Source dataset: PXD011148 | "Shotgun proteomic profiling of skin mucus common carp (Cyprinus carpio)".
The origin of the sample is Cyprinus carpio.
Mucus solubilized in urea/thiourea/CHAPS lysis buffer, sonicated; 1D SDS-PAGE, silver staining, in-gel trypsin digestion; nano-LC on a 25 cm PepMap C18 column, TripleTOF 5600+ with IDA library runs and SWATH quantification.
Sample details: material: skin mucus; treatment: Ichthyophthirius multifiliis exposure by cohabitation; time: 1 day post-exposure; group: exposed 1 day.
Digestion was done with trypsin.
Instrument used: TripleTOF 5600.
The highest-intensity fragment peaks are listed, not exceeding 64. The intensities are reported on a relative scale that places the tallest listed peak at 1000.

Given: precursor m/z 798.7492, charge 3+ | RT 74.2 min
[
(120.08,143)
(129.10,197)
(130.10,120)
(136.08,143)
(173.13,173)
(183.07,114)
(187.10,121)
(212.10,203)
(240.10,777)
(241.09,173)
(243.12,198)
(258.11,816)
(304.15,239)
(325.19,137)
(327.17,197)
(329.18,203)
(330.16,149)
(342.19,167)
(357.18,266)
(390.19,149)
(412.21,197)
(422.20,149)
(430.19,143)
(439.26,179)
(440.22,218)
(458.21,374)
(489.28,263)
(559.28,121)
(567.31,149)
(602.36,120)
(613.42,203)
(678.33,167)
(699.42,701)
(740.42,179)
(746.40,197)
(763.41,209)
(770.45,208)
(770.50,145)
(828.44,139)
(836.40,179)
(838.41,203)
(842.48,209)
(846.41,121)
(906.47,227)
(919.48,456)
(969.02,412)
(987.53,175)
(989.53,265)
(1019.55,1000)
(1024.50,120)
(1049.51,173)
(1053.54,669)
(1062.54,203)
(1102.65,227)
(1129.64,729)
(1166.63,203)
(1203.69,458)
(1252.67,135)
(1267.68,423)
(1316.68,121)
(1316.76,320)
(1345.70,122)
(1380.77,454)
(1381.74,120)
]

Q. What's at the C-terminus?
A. The residue is lysine (K).

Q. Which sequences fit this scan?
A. [Acetyl]-ASGVTVDENVLTIFNDM[Oxidation]KVRK
Confidence in the match: 99%

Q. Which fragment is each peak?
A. imm F (120.08) | y1-H2O (129.10) | b2-H2O (183.07) | b3-H2O (240.10) | b3 (258.11) | a4 (329.18) | b4 (357.18) | b5-H2O (440.22) | y5-CH4SO (613.42) | y12 2+ (740.42) | y7-CH4SO (842.48) | y7 (906.47) | y15 2+ (919.48) | y16 2+ (969.02) | y17-CH4SO 2+ (987.53) | y17 2+ (1019.55) | y8 (1053.54) | y9 (1166.63) | y10-CH4SO (1203.69) | y10 (1267.68) | y11 (1380.77)

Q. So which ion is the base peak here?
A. m/z 1019.55: y17 2+, the last 17 residues (TVDENVLTIFNDMKVRK), charge 2+.

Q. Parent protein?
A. Cofilin-2-like (cfl1, A0A8C1K3C3), residues 14 to 34; it is shared, with other genes numbering 1.

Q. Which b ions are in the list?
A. b3 and b4.

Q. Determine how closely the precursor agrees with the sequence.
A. The error is -0.1 ppm relative to the theoretical m/z of 798.7493.